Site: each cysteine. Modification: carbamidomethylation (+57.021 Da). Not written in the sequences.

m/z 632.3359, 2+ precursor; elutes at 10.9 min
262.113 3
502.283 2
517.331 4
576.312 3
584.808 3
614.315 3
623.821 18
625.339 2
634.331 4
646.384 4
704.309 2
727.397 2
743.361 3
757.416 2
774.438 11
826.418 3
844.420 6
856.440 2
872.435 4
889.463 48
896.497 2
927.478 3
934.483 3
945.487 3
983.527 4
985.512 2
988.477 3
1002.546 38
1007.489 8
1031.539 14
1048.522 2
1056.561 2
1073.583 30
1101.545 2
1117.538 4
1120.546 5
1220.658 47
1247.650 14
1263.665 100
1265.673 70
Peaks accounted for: 517.331 = y4, 623.821 = precursor-NH3 2+, 646.384 = y5, 757.416 = y6-NH3, 774.438 = y6, 872.435 = y7-NH3, 889.463 = y7, 985.512 = y8-NH3, 1002.546 = y8, 1056.561 = y9-NH3, 1073.583 = y9, 1117.538 = b9, 1263.665 = precursor
Putative peptide: [+43.0058]-FAIDQEKLEK, 0.80; or other, 0.20

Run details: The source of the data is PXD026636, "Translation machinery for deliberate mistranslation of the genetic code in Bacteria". This one is from Escherichia coli. The study examines whether an unusual prolyl-tRNA synthetase isoform (ProRSx) and its tRNA (tRNAProA), found mainly in plant-pathogenic Streptomyces, let cells read GCU alanine codons as proline. A GFP-mCherry reporter protein was purified from Escherichia coli and analysed by mass spectrometry to detect Ala→Pro substitutions. Experimental condition: material: affinity-purified GFP-mCherry reporter protein; extract: trypsin and chymotrypsin digest. The digest was prepared with trypsin. Instrument of acquisition: timsTOF Pro.